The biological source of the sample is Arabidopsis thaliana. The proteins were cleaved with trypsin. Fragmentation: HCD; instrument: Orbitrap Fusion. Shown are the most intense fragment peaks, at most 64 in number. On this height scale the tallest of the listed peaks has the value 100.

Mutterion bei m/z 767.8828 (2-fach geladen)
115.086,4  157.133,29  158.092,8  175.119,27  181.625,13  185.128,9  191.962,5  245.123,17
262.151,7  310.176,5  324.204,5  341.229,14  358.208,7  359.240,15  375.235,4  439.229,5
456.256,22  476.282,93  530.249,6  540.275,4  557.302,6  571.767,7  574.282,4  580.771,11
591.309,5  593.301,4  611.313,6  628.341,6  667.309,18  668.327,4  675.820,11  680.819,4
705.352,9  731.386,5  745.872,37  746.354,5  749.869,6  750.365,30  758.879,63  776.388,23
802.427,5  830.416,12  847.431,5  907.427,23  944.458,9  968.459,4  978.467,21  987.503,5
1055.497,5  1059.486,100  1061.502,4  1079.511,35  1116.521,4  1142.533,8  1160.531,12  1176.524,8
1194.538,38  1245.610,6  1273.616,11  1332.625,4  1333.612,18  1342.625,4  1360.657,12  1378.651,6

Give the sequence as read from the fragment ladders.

The precursor at m/z 767.8828, charge 2+, has a neutral mass of 1533.751 Da.

The y series goes from the C-terminus, and its starting value is water plus a proton (19.018):
y1 175.119: +156.101 = R
y2 262.151: +87.032 = S
y3 375.235: +113.084 = L/I
y4 476.282: +101.047 = T
y5 591.309: +115.027 = D
y6 705.352: +114.043 = N
y7 776.388: +71.036 = A
y8 907.427: +131.039 = M
y9 978.467: +71.040 = A
y10 1079.511: +101.044 = T
y11 1194.538: +115.027 = D
What remains between the final y ion and the whole peptide (MH+)? 340.22 = a gap that this step does not resolve

The b series goes from the N-terminus, and its starting value is a proton (1.007):
b2 185.128: +184.121 = a gap that may be A + L/I (this step gives no order)
b3 341.229: +156.101 = R
b4 456.256: +115.027 = D
b5 557.302: +101.046 = T
b6 628.341: +71.039 = A
b8 830.416: +202.075 = a gap that may be A + M, or C + V, or D + S (this step gives no order)
b9 944.458: +114.042 = N
b10 1059.486: +115.028 = D
b11 1160.531: +101.045 = T
b12 1273.616: +113.085 = L/I
b13 1360.657: +87.041 = S
Step from the final b ion to the whole peptide (MH+ - H2O): 156.09 = R

Partial sequence: [184.121 Da]RDTAMANDTLSR. L is written for L/I.

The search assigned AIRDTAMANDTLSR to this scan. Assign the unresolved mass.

184.121 = AI (calculated 184.121)
The peptide's calculated mass is 1533.757 Da.

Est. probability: 0.99
Annotated peaks:
* 175.119 = y1
* 262.151 = y2
* 375.235 = y3
* 476.282 = y4
* 591.309 = y5
* 705.352 = y6
* 776.388 = y7
* 907.427 = y8
* 978.467 = y9
* 1079.511 = y10
* 1194.538 = y11
* 675.820 = y12²⁺
* 185.128 = b2
* 341.229 = b3
* 456.256 = b4
* 557.302 = b5
* 628.341 = b6
* 830.416 = b8
* 944.458 = b9
* 1059.486 = b10
* 530.249 = b10²⁺
* 1160.531 = b11
* 580.771 = b11²⁺
* 1273.616 = b12
* 1360.657 = b13
* 158.092 = y1-NH3
* 245.123 = y2-NH3
* 358.208 = y3-NH3
* 574.282 = y5-NH3
* 1061.502 = y10-H2O
* 1176.524 = y11-H2O
* 1332.625 = y12-H2O
* 1333.612 = y12-NH3
* 667.309 = y12-NH3²⁺
* 324.204 = b3-NH3
* 439.229 = b4-NH3
* 540.275 = b5-NH3
* 611.313 = b6-NH3
* 1142.533 = b11-H2O
* 571.767 = b11-H2O²⁺
* 157.133 = a2
* 802.427 = a8
* 758.879 = precursor-H2O²⁺